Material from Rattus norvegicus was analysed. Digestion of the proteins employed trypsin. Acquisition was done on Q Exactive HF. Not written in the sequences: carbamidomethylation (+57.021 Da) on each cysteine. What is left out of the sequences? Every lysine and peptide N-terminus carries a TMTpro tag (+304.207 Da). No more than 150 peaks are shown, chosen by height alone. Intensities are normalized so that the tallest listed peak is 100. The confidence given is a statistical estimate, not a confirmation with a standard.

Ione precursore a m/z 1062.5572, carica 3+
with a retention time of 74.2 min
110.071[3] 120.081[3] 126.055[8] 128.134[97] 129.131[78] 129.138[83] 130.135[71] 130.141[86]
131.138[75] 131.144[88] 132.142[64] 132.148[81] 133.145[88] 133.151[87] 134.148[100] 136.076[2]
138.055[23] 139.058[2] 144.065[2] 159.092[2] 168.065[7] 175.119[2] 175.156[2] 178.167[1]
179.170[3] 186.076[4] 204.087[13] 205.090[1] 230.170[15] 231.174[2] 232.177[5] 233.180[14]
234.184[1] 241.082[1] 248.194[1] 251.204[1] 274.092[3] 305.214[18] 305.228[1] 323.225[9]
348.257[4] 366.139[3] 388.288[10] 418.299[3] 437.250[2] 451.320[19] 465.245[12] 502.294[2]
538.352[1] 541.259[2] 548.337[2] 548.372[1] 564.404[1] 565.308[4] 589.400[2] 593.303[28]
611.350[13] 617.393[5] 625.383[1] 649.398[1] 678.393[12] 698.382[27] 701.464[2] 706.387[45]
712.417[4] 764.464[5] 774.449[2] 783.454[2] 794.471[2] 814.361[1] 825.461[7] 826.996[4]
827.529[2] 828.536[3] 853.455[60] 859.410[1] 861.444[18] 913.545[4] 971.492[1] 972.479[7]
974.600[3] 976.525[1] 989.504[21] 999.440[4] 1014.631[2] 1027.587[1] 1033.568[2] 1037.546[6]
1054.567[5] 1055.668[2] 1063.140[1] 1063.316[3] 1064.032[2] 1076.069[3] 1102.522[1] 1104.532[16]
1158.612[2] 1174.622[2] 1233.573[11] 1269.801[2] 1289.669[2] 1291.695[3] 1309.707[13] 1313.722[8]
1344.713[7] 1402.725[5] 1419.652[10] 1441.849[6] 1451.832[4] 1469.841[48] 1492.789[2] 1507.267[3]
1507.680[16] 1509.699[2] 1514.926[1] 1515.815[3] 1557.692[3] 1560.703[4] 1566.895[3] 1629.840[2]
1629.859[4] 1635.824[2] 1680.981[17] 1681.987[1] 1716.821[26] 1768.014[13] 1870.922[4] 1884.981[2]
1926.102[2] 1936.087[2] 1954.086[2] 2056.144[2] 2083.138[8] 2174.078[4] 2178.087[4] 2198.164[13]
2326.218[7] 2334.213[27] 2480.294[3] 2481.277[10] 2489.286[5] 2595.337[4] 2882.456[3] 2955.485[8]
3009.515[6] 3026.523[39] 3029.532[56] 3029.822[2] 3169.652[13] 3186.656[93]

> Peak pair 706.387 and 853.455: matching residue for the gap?
The difference is 147.068, which corresponds to phenylalanine (F), residue mass 147.068.

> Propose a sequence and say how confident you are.
CQIFPSKPISWEDQYSCK
How sure: high

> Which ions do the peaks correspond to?
120.081  imm. F
128.134  reporter ion
129.131  reporter ion
129.138  reporter ion
130.135  reporter ion
130.141  reporter ion
131.138  reporter ion
131.144  reporter ion
132.142  reporter ion
132.148  reporter ion
133.145  reporter ion
133.151  reporter ion
134.148  reporter ion
136.076  imm. Y
159.092  imm. W
305.214  whole tag
437.250  a1
451.320  y1
465.245  b1
565.308  a2
593.303  b2
611.350  y2
617.393  PSK internal
678.393  a3
698.382  y3
706.387  b3
764.464  FPSK internal
825.461  a4
827.529  PSKPI internal
853.455  b4
861.444  y4
971.492  y5-H2O
972.479  y5-NH3
989.504  y5
1037.546  b6
1104.532  y6
1233.573  y7
1419.652  y8
1441.849  a7
1451.832  b7-H2O
1469.841  b7
1566.895  b8
1716.821  y11
2480.294  y15

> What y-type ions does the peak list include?
y1, y2, y3, y4, y5, y6, y7, y8, y11 and y15.

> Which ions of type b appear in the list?
b1, b2, b3, b4, b6, b7 and b8.

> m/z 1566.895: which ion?
At m/z 1566.895 the ion is b8, which denotes the first 8 residues (CQIFPSKP), charge 1+.